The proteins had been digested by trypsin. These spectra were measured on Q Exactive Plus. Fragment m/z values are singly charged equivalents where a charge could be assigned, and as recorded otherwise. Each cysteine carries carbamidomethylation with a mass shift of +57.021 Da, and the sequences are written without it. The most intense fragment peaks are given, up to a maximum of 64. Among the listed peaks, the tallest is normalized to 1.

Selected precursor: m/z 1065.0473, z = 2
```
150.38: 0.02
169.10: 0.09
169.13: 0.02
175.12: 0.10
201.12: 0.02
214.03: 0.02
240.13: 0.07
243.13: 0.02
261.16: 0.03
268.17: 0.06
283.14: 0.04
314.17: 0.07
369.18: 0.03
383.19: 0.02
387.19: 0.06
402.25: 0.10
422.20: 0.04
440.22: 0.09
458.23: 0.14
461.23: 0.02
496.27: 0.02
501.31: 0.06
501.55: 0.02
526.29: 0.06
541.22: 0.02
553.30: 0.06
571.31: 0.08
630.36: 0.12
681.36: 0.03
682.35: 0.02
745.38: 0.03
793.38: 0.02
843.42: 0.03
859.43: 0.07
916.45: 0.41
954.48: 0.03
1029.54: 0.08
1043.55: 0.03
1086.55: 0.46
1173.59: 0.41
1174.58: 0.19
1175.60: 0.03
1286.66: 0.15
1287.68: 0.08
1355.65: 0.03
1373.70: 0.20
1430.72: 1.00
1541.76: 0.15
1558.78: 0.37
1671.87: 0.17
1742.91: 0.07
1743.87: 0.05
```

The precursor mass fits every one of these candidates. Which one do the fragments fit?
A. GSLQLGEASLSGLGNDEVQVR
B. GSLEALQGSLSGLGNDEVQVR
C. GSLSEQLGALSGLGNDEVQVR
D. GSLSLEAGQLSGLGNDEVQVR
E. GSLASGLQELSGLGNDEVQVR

Candidate B. The counts of b and y ions that match are 15 for A, 21 for B, 13 for C, 13 for D and 13 for E.

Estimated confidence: 0.99
Peak assignments:
* 1430.72 = y14
* 1086.55 = y10
* 916.45 = y8
* 1173.59 = y11
* 1558.78 = y15
* 1373.70 = y13
* 1671.87 = y16
* 1541.76 = y15-NH3
* 1286.66 = y12
* 458.23 = b5
* 630.36 = y5
* 175.12 = y1
* 402.25 = y3
* 440.22 = b5-H2O
* 571.31 = b6
* 1029.54 = y9
* 240.13 = b3-H2O
* 859.43 = y7
* 314.17 = int. LEA
* 1742.91 = y17
* 501.31 = y4
* 553.30 = b6-H2O
* 387.19 = b4
* 843.42 = b9
* 369.18 = b4-H2O
* 1043.55 = b11
* 745.38 = y6
* 681.36 = b7-H2O
* 682.35 = b7-NH3
* 201.12 = int. SL
* 243.13 = int. LE